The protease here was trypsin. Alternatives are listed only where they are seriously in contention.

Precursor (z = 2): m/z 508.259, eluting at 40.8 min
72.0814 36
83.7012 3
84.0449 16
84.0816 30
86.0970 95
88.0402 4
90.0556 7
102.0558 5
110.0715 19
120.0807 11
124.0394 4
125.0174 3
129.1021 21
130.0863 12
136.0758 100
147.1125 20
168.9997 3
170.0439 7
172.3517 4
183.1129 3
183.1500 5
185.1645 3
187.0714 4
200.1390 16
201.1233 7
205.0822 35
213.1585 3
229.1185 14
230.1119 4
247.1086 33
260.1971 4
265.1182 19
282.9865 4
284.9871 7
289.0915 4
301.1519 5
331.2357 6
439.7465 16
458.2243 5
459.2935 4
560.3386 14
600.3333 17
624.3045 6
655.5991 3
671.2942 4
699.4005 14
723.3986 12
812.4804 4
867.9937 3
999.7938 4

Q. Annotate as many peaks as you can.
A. y1 at 147.1125 | y2 at 260.1971 | y3 at 331.2357 | y4 at 459.2935 | y5 at 560.3386 | y6 at 723.3986 | y1-H2O at 129.1021 | y1-NH3 at 130.0863 | a1 at 102.0558 | a2 at 265.1182 | int(TQ) at 230.1119 | int(TQA) at 301.1519 | immonium E-H2O at 84.0449 | immonium K-NH3 at 84.0816 | immonium L/I at 86.0970 | immonium Y at 136.0758

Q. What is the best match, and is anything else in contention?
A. EYYTQALK (high)

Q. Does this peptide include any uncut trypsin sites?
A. It has none.

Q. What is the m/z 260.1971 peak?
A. The peak at m/z 260.1971 comes from y2, that is, the last 2 residues (LK), charge 1+.

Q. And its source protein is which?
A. site-specific DNA-methyltransferase (adenine-specific) (fokIM_2, A0AAD1DAA5, Helicobacter pylori), residues 89 to 96 (other genes whose proteins hold it: 16).